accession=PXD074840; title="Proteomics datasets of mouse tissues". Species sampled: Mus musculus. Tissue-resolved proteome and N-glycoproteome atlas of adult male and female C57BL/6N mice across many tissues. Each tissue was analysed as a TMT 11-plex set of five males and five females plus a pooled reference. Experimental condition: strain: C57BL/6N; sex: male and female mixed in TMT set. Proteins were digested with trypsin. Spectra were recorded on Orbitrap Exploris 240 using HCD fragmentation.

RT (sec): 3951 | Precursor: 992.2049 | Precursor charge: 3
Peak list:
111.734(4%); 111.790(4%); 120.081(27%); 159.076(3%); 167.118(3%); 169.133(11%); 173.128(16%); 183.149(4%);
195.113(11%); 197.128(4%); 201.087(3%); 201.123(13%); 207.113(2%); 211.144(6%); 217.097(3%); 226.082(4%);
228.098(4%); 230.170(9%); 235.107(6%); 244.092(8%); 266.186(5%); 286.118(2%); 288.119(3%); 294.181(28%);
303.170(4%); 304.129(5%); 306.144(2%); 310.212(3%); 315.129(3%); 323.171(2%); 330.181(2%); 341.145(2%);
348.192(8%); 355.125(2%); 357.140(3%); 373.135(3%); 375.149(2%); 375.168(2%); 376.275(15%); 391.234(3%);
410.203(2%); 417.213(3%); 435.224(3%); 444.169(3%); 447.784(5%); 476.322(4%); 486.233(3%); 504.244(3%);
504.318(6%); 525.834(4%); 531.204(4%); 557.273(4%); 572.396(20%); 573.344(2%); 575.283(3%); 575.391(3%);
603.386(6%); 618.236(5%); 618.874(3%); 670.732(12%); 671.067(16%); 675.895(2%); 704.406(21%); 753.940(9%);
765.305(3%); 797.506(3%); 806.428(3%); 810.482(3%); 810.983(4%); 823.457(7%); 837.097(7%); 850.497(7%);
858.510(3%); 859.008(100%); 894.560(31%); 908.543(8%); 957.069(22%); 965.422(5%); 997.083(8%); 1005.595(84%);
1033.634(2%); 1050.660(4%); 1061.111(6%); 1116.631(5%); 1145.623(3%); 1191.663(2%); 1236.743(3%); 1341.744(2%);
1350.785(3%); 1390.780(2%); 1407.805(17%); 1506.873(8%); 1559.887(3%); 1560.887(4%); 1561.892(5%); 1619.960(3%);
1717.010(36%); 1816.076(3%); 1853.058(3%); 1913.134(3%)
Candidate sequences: {"SLFSSAENEPPVPLVGNWRPPQPVK[+229.1629]": "high, 99%"}
Formula: C134[13C]4H213N34[15N]O38
Monoisotopic mass: 2973.5915 Da
Mass error: +0.4 ppm
Protein's organism: Mus musculus
Measured neutral mass: 2973.593 Da
Order taken from the database: S1-L2, S5-A6, E7-E9, P21-Q22, P23-V24
Interpreted peaks: 859.008 (y13 2+), 1005.595 (y16 2+), 1717.010 (y13), 894.560 (y6), 294.181 (int(PPV)), 120.081 (imm(F)), 957.069 (y15 2+), 704.406 (y10 2+), 572.396 (y3), 1407.805 (y10), 173.128 (a2), 376.275 (y1), 201.123 (b2), 195.113 (int(PP)), 169.133 (int(PV-CO)), 753.940 (y11 2+), 230.170 (whole tag), 908.543 (y14 2+), 244.092 (int(EN)), 1506.873 (y11), 997.083 (y16-NH3 2+), 348.192 (b3), 850.497 (y13-NH3 2+), 504.318 (int(PPVPL)), 1061.111 (y17-H2O 2+), 211.144 (int(PL)), 603.386 (int(PPVPLV)), 235.107 (int(FS)), 965.422 (b9), 447.784 (y6 2+), 226.082 (int(EN-H2O)), 183.149 (int(PL-CO)), 197.128 (int(PV)), 810.983 (y12 2+ 13C), 1050.660 (y7), 525.834 (y7 2+), 315.129 (int(AEN)), 810.482 (y12 2+), 1913.134 (y15), 797.506 (y5), 618.874 (y8 2+), 1236.743 (y8), 167.118 (int(PP-CO)), 288.119 (int(SAE)), 444.169 (int(AENE)), 373.135 (int(ENE)), 391.234 (int(PPVP)), 575.283 (b6-H2O), 1350.785 (y9), 417.213 (b4-H2O), 504.244 (b5-H2O), 201.087 (int(AE)), 217.097 (int(FS-H2O)), 435.224 (b4), 159.076 (int(SA)), 1619.960 (y12), 310.212 (int(VPL)), 1816.076 (y14), 375.149 (int(SSAE)), 675.895 (y9 2+), 341.145 (int(NEP)), 1191.663 (y19 2+), 355.125 (int(ENE-H2O)), 1033.634 (y7-NH3), 323.171 (int(PPQ)), 330.181 (b3-H2O), 1390.780 (y10-NH3), 207.113 (int(FS-CO))